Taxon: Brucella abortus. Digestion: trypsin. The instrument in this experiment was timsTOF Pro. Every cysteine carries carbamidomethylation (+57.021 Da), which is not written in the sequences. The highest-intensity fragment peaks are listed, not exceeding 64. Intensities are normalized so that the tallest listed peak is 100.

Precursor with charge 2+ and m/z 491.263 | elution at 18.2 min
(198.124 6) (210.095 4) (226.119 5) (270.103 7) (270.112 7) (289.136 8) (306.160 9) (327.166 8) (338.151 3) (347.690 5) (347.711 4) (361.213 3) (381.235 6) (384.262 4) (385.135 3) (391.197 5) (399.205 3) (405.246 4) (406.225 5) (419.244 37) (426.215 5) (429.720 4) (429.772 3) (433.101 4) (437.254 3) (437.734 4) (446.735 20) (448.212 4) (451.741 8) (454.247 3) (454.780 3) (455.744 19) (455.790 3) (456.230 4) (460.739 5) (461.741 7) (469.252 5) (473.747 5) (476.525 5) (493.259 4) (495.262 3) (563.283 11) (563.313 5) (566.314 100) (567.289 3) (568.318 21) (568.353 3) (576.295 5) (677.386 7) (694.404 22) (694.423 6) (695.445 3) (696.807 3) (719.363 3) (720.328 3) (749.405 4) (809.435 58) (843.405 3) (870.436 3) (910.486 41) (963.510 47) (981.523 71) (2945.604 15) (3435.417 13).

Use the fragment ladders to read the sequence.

A precursor at m/z 491.263 with charge 2+ means a neutral mass of 980.511 Da.

In the y series, reading runs from the C-terminus and begins at water plus a proton (19.018):
y2 306.160: +287.142 = a gap that fits M + R, or T + W (order open)
y3 419.244: +113.084 = L/I
y4 566.314: +147.070 = F
y5 694.404: +128.090 = K
y6 809.435: +115.031 = D
y7 910.486: +101.051 = T
Whole peptide (MH+) minus the last y ion: 71.03 = A

Together the steps give ATDKFL[287.142 Da], with each open stretch written as its mass. Mass does not tell L from I, so L stands for either.

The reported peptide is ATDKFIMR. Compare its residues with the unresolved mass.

MR accounts for the 287.142 gap (calc. 287.142).
Total: 980.511 Da calculated, 980.511 Da from the precursor.

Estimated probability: 99%
Ions assigned:
- 566.314: y4
- 981.523: prec
- 809.435: y6
- 910.486: y7
- 419.244: y3
- 694.404: y5
- 455.744: y7^2
- 563.283: b5
- 306.160: y2
- 289.136: y2-NH3
- 270.112: b3-H2O
- 677.386: y5-NH3
- 391.197: internal DKF
- 347.711: y5^2